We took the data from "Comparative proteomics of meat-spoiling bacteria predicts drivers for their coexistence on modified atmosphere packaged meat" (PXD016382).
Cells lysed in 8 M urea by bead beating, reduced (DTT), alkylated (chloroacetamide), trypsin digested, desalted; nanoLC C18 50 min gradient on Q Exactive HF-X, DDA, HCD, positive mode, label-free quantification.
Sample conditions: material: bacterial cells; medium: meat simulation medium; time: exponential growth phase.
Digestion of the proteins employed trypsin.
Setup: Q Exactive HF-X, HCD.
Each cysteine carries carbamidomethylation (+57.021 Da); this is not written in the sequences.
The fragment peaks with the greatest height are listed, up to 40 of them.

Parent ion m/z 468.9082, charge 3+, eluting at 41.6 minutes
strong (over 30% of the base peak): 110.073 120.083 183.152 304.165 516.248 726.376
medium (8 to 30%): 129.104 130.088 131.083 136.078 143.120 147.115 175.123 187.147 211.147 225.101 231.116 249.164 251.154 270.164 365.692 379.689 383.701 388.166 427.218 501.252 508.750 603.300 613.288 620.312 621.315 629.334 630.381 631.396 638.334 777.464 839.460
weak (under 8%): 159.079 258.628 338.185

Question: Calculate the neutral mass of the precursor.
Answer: From (m/z − 1.00728) × 3 we get 1403.703 Da.

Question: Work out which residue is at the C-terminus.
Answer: R = arginine.

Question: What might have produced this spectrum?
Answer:
1. QFIYSHLPDER, 99%

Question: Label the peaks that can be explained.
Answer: immonium H at 110.07, immonium F at 120.08, immonium Y at 136.08, y1 at 175.12, int. LP-CO at 183.15, int. LP at 211.15, int. SH at 225.10, int. HL at 251.15, y4^2+ at 258.63, y2 at 304.17, int. SHL at 338.19, b6-H2O^2+ at 379.69, y6^2+ at 383.70, int. YSH at 388.17, y7^2+ at 427.22, int. IYSH at 501.25, y8^2+ at 508.75, y4 at 516.25, b5-H2O at 621.32, y5 at 629.33